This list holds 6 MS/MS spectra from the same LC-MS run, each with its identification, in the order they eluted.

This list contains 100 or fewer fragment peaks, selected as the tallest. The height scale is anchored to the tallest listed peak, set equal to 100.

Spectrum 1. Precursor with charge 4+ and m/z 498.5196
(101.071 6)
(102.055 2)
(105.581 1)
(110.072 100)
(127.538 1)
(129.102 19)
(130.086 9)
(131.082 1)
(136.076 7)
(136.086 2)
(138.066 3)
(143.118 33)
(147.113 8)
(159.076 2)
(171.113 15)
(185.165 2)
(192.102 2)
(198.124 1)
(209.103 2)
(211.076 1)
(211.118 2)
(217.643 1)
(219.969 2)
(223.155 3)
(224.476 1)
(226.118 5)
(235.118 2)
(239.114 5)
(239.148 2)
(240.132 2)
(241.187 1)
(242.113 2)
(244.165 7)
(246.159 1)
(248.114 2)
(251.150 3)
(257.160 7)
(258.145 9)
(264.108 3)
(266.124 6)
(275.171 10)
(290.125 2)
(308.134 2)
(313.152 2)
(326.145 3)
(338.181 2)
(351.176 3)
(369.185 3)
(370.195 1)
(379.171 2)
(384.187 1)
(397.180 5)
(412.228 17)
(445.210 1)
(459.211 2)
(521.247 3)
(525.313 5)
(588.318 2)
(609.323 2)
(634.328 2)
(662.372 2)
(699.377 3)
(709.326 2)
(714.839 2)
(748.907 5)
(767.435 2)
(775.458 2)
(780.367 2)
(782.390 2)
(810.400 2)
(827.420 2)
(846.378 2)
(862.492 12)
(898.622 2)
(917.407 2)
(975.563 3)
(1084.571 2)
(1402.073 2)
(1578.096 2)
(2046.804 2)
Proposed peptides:
  VASTHPQSAHISIHIHQK | high
Calculated mass: 1990.0497 Da; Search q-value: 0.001
Annotated peaks: 147.113 y1, 275.171 y2, 412.228 y3, 525.313 y4, 662.372 y5, 775.458 y6, 862.492 y7, 975.563 y8, 171.113 b2, 258.145 b3, 129.102 y1-H2O, 130.086 y1-NH3, 257.160 y2-H2O, 240.132 b3-H2O, 143.118 a2, 131.082 int AS-CO, 159.076 int AS, 198.124 int PQ-CO, 209.103 int AH, 211.118 int TH-CO, 223.155 int HI-CO, 226.118 int PQ, 235.118 int HP, 239.114 int TH, 251.150 int HI, 266.124 int HQ, 308.134 int STH-H2O, 313.152 int PQS, 326.145 int STH, 338.181 int HIS, 384.187 int PQSA, 397.180 int ASTH, 521.247 int PQSAH, 634.328 int PQSAHI, 101.071 imm. Q, 110.072 imm. H

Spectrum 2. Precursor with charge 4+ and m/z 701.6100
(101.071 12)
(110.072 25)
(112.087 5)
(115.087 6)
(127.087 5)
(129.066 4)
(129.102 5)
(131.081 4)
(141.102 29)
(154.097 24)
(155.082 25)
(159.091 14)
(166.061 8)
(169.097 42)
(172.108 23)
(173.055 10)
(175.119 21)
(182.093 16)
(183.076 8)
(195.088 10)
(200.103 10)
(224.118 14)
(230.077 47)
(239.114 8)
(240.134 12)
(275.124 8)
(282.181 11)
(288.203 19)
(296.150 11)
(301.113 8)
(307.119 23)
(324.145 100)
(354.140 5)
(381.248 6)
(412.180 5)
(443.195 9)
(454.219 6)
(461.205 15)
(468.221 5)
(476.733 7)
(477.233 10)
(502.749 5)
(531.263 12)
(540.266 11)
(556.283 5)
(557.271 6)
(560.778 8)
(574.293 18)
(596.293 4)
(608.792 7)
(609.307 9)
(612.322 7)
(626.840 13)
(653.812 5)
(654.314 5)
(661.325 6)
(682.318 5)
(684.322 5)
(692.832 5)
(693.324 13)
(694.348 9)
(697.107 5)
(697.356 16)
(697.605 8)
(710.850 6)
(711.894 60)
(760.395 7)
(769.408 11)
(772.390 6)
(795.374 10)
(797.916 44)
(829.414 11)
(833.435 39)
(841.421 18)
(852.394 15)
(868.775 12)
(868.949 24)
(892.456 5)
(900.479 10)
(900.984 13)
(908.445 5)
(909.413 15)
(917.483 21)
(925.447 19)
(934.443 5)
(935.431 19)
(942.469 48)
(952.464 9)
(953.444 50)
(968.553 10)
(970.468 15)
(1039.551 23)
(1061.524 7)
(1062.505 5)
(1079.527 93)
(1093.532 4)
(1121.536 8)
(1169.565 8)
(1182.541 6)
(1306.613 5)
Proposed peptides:
  QAGGGVRGEGTPAAGDGLGRPLGPTPSQSR | high
Calculated mass: 2802.4121 Da; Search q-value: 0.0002
Annotated peaks: 175.119 y1, 574.293 y5, 772.390 y7, 829.414 y8, 1039.551 y10, 626.840 y12(2+), 711.894 y14(2+), 769.408 y15(2+), 797.916 y16(2+), 833.435 y17(2+), 868.949 y18(2+), 917.483 y19(2+), 868.775 y28(3+), 892.456 y29(3+), 200.103 b2, 970.468 b11, 556.283 y5-H2O, 557.271 y5-NH3, 760.395 y15-H2O(2+), 182.093 b2-H2O, 183.076 b2-NH3, 239.114 b3-H2O, 354.140 b5-NH3, 609.307 b7-NH3, 795.374 b9-NH3, 852.394 b10-NH3, 952.464 b11-H2O, 953.444 b11-NH3, 476.733 b11-H2O(2+), 1121.536 b13-NH3, 560.778 b13-H2O(2+), 596.293 b14-H2O(2+), 682.318 b16-H2O(2+), 101.071 a1, 172.108 a2, 942.469 a11, 697.107 p-H2O(4+), 697.356 p-NH3(4+), 230.077 int GDG, 240.134 int PAA, 301.113 int AGDG, 412.180 int PAAGD, 112.087 imm. R-NH3, 697.605 p-NH3(4+) 13C

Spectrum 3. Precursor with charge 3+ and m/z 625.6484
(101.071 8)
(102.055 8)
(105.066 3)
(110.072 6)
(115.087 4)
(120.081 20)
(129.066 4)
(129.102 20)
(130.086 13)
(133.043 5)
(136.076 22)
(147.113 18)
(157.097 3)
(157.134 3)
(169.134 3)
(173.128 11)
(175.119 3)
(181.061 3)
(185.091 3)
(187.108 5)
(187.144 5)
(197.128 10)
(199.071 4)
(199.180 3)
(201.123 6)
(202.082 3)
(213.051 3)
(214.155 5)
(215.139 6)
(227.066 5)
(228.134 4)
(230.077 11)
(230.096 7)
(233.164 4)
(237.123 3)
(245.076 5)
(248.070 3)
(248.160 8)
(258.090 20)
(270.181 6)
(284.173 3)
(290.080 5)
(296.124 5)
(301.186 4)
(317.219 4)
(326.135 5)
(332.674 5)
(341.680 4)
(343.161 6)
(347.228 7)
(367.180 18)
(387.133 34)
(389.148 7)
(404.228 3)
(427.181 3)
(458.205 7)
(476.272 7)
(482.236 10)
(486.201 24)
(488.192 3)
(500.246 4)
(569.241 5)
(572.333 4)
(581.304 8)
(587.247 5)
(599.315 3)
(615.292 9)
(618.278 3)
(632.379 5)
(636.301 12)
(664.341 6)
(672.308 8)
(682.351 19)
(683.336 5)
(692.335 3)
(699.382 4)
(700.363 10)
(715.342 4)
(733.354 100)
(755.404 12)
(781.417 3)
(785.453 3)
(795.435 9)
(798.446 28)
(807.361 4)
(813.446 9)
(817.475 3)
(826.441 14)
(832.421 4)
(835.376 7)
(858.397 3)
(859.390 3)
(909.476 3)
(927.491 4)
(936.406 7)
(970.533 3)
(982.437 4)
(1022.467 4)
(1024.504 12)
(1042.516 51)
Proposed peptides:
  EDVRVTLNDVPC[Carbamidomethyl]EVTK at M+1 | fairly high
Calculated mass: 1872.9251 Da
Annotated peaks: 147.113 y1, 248.160 y2, 347.228 y3, 476.272 y4, 636.301 y5, 733.354 y6, 367.180 y6(2+), 832.421 y7, 245.076 b2, 500.246 b4, 599.315 b5, 700.363 b6, 813.446 b7, 927.491 b8, 1042.516 b9, 129.102 y1-H2O, 130.086 y1-NH3, 715.342 y6-H2O, 227.066 b2-H2O, 326.135 b3-H2O, 482.236 b4-H2O, 581.304 b5-H2O, 682.351 b6-H2O, 683.336 b6-NH3, 341.680 b6-H2O(2+), 795.435 b7-H2O, 909.476 b8-H2O, 1024.504 b9-H2O, 102.055 a1, 785.453 a7, 169.134 int VP-CO, 173.128 int VT-CO, 187.144 int TL-CO, 197.128 int VP, 201.123 int VT, 202.082 int ND-CO, 215.139 int TL, 228.134 int LN, 230.077 int ND, 230.096 int PC[Carbamidomethyl]-CO, 258.090 int PC[Carbamidomethyl], 290.080 int C[Carbamidomethyl]E, 343.161 int LND, 387.133 int PC[Carbamidomethyl]E, 389.148 int C[Carbamidomethyl]EV, 486.201 int VPC[Carbamidomethyl]E, 587.247 int PC[Carbamidomethyl]EVT, 133.043 imm. C(cam)

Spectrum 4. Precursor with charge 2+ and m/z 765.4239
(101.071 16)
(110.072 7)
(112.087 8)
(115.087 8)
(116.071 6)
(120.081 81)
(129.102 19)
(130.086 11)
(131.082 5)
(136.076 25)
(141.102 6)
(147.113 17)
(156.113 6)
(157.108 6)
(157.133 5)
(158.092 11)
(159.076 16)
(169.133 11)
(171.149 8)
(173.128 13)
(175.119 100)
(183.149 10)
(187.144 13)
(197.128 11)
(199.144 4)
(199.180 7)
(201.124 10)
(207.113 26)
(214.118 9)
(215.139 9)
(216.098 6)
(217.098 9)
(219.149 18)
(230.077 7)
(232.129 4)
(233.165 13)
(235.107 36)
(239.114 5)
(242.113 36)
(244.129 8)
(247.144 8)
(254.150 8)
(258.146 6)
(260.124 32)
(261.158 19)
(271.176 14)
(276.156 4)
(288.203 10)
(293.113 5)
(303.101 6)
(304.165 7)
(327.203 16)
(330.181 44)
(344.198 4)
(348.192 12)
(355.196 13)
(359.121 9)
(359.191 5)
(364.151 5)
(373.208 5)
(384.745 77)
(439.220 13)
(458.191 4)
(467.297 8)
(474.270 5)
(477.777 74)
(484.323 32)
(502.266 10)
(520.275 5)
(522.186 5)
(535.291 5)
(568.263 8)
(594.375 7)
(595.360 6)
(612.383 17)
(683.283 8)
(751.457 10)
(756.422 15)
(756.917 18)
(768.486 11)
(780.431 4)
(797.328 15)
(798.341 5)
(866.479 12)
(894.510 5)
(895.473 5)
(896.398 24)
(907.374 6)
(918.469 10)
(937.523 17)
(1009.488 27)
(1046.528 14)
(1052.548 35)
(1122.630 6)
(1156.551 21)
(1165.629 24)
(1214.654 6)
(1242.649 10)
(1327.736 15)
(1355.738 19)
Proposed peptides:
  FSILDADRQPVLR | high
Calculated mass: 1528.8362 Da; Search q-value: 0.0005
Annotated peaks: 175.119 y1, 288.203 y2, 484.323 y4, 612.383 y5, 768.486 y6, 384.745 y6(2+), 477.777 y8(2+), 535.291 y9(2+), 235.107 b2, 348.192 b3, 918.469 b8, 1046.528 b9, 1242.649 b11, 1355.738 b12, 157.108 y1-H2O, 158.092 y1-NH3, 271.176 y2-NH3, 467.297 y4-NH3, 595.360 y5-NH3, 751.457 y6-NH3, 866.479 y7-NH3, 937.523 y8-NH3, 1052.548 y9-NH3, 1165.629 y10-NH3, 217.098 b2-H2O, 330.181 b3-H2O, 207.113 a2, 1214.654 a11, 1327.736 a12, 756.422 p-H2O(2+), 756.917 p-NH3(2+), 169.133 int PV-CO, 173.128 int SI-CO, 197.128 int PV, 201.124 int SI, 101.071 imm. Q, 112.087 imm. R-NH3, 120.081 imm. F

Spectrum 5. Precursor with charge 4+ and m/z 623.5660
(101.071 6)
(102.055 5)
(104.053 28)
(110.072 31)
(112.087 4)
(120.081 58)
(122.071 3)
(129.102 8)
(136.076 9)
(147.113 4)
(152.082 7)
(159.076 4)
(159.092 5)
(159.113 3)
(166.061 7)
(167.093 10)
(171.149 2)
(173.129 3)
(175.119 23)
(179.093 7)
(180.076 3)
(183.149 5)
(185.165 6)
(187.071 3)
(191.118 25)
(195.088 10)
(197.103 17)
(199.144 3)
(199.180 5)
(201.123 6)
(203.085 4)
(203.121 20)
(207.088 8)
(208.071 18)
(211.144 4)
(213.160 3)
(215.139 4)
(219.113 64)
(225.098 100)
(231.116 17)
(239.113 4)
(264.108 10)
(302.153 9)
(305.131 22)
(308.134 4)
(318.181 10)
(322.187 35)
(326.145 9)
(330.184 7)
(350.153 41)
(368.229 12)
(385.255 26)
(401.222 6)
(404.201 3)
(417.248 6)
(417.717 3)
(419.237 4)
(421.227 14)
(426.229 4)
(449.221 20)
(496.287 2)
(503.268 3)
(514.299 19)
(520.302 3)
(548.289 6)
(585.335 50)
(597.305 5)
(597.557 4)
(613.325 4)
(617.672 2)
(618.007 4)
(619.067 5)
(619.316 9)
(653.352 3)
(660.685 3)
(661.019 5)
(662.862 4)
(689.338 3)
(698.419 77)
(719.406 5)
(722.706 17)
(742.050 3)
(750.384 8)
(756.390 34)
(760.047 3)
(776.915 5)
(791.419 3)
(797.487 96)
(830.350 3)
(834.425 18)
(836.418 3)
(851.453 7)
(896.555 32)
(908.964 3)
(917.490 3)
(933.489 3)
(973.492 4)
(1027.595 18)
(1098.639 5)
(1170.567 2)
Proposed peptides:
  SHTGEEAARDIVQFVPFREFR | high
Calculated mass: 2490.2404 Da; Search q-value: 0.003
Annotated peaks: 175.119 y1, 322.187 y2, 851.453 y6, 426.229 y6(2+), 613.325 y9(2+), 662.862 y10(2+), 719.406 y11(2+), 776.915 y12(2+), 617.672 y15(3+), 660.685 y16(3+), 722.706 y18(3+), 756.390 y19(3+), 225.098 b2, 326.145 b3, 834.425 y6-NH3, 417.717 y6-NH3(2+), 933.489 y7-NH3, 917.490 y15-NH3(2+), 207.088 b2-H2O, 308.134 b3-H2O, 197.103 a2, 619.067 p-H2O(4+), 619.316 p-NH3(4+), 101.071 imm. Q, 102.055 imm. E, 110.072 imm. H, 112.087 imm. R-NH3, 120.081 imm. F, 618.007 y15(3+) 13C, 661.019 y16(3+) 13C
Likely co-fragmented peptide: FAMVVIAEPLR/2 at m/z 623.36, with 219.113 b2, 350.153 b3, 385.255 y3, 449.221 b4, 514.299 y4, 548.289 b5, 585.335 y5, 698.419 y6, 797.487 y7, 896.555 y8, 1027.595 y9, 1098.639 y10

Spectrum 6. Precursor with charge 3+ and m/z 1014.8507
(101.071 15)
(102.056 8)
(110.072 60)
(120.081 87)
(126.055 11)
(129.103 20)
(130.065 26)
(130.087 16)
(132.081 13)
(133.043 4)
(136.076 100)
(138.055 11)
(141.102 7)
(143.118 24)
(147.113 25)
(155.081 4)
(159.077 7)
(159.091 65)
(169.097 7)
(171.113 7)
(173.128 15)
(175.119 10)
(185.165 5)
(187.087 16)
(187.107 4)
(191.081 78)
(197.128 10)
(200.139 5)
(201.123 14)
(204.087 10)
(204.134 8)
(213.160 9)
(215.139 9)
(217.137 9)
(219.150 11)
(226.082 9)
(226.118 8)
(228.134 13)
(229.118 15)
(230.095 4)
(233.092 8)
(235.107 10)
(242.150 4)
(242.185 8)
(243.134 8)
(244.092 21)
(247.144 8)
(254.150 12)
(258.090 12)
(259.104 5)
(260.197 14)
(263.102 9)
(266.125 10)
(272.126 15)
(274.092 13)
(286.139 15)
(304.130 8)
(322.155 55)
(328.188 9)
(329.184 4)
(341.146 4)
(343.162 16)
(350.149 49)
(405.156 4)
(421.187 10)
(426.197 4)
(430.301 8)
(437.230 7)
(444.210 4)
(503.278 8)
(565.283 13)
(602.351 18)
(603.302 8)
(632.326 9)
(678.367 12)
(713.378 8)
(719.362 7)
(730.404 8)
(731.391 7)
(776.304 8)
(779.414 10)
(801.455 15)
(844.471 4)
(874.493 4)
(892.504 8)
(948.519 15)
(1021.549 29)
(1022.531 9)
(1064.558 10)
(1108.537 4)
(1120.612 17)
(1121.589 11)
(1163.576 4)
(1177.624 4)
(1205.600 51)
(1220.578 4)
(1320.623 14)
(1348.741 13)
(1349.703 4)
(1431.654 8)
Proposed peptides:
  LWHQLTLEVLDFVQDPC[Carbamidomethyl]FAQGDGLIK | high
Calculated mass: 3041.5321 Da; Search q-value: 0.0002
Annotated peaks: 147.113 y1, 260.197 y2, 430.301 y4, 602.351 y6, 730.404 y7, 801.455 y8, 948.519 y9, 1108.537 y10, 1205.600 y11, 603.302 y11(2+), 1320.623 y12, 437.230 b3, 565.283 b4, 678.367 b5, 779.414 b6, 892.504 b7, 1021.549 b8, 1120.612 b9, 1348.741 b11, 129.103 y1-H2O, 130.087 y1-NH3, 242.185 y2-H2O, 713.378 y7-NH3, 1431.654 y13-NH3, 874.493 b7-H2O, 286.139 int DGL, 328.188 int VLD, 341.146 int QDP, 343.162 int VQD, 405.156 int PC[Carbamidomethyl]F, 101.071 imm. Q, 102.056 imm. E, 110.072 imm. H, 120.081 imm. F, 133.043 imm. C(cam), 159.091 imm. W

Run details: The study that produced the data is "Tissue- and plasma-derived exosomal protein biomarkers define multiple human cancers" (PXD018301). Species listed for the study: Homo sapiens and Mus musculus. Recorded for this sample: strain: Pan02 (pancreatic cancer cell line); material: exosomes from cell culture supernatant; extract: sequential ultracentrifugation, tryptic digest. Digestion protease: trypsin. MS/MS fragmentation: HCD.